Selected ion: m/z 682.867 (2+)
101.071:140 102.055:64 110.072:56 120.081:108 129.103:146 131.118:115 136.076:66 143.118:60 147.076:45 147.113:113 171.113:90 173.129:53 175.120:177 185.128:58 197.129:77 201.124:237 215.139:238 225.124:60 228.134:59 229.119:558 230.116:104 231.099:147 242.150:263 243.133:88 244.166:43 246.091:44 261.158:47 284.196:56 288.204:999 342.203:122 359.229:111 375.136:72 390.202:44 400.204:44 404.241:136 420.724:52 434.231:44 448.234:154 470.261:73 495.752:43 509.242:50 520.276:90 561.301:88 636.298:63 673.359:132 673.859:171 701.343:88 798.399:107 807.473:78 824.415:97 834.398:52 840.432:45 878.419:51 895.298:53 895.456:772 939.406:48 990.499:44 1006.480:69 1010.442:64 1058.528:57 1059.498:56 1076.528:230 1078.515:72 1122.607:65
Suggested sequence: VELQPPPDVENK
Confidence: high, 90%
Modifications: none
Formula: C60H97N15O21
Monoisotopic mass: 1363.6983 Da
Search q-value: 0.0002
Protein match: MAP7 domain-containing protein 2 (Map7d2, A2AG50)
Position in protein: 613-624
Order taken from the database: V1-E2, P7-V9
Annotated peaks:
mz,ion
101.071,imm. Q
102.055,imm. E
129.103,y1-H2O+
147.113,y1+
201.124,a2+
229.119,b2+
261.158,y2+
342.203,b3+
390.202,y3+
448.234,y8++
470.261,b4+
673.859,precursor-H2O++
701.343,y6+
798.399,y7+
878.419,y8-NH3+
895.456,y8+
1006.480,y9-NH3+

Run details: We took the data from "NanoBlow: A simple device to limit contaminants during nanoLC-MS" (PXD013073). Taxonomy: Mus musculus. Recorded for this sample: material: brain tryptic digest; dose: 100 ng peptide injected. The peptides come from proteins digested with trypsin. The mass spectrometer used was Q Exactive, with HCD as the fragmentation method.